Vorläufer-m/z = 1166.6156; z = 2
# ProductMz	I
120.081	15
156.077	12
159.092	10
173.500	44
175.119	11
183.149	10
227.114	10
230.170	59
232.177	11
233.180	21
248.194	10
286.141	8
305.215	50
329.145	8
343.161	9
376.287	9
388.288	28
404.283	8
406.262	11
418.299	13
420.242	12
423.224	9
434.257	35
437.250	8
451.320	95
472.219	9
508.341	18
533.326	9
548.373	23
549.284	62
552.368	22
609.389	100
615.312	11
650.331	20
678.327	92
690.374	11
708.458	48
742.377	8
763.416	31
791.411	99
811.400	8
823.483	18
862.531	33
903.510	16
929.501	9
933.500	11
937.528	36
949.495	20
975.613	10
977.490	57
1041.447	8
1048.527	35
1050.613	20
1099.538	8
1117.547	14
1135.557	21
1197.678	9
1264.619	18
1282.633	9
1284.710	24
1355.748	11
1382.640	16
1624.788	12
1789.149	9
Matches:
  (+304.21)-EDELWASFLNDVGTK(+304.21), 99%
PTMs: a TMTpro tag on the N-terminus and a TMTpro tag on K15
Elemental formula: C93[13C]14H164N20[15N]4O33
Bonds covered: 14 of 14
Protein: Craniofacial development protein 1 (Cfdp1, Q75UQ2)
Residues: 106-120
Organism: Rattus norvegicus
Explained peaks: 451.320 y1 | 552.368 y2 | 609.389 y3 | 708.458 y4 | 823.483 y5 | 937.528 y6 | 1050.613 y7 | 1197.678 y8 | 1284.710 y9 | 1355.748 y10 | 434.257 b1 | 549.284 b2 | 678.327 b3 | 791.411 b4 | 977.490 b5 | 1048.527 b6 | 1135.557 b7 | 1282.633 b8 | 1624.788 b11 | 1117.547 b7-H2O | 1264.619 b8-H2O | 406.262 a1 | 650.331 a3 | 763.416 a4 | 949.495 a5 | 329.145 int NDV | 343.161 int LND | 120.081 immonium F | 159.092 immonium W | 305.215 intact tag

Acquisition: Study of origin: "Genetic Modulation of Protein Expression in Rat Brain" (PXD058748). Sample origin: Rattus norvegicus. Experimental condition: material: whole brain. Proteins were cut into peptides with trypsin. The instrument was Orbitrap Fusion, and the fragmentation method was HCD.